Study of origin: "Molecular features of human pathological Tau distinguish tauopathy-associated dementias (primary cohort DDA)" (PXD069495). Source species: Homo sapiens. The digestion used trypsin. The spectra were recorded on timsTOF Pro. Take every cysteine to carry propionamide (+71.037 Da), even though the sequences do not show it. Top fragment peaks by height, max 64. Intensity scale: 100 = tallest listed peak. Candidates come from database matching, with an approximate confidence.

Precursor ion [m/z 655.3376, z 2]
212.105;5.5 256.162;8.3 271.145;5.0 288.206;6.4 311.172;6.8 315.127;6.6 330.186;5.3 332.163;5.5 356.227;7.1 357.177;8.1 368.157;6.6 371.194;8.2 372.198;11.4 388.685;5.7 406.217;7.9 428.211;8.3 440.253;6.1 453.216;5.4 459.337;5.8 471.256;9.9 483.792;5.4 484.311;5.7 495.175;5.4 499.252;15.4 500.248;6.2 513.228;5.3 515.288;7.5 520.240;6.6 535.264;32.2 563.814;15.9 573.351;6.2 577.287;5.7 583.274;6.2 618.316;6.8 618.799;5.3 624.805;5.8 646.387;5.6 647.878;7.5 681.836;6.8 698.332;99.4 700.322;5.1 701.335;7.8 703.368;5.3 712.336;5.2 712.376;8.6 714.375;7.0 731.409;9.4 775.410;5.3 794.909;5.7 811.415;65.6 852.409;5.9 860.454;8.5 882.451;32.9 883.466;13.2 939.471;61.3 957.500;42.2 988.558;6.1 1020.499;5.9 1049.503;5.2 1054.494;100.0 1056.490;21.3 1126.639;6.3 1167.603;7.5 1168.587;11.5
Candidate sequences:
1) AALDGAIYCVSR, probability 99%
Formula: C56H92N16O18S
Precursor mass error: +8.4 ppm
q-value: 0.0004
From protein: Kelch repeat and BTB domain-containing protein 11 (KBTBD11, O94819)
Taxon: Homo sapiens
Residues whose order the peaks leave open: C9-R12
Annotated peaks:
m/z 535.264: y4
m/z 698.332: y5
m/z 811.415: y6
m/z 406.217: y6(2+)
m/z 882.451: y7
m/z 939.471: y8
m/z 1054.494: y9
m/z 1167.603: y10
m/z 256.162: b3
m/z 371.194: b4
m/z 428.211: b5
m/z 499.252: b6
m/z 775.410: b8
m/z 471.256: a6
m/z 357.177: int. ALDG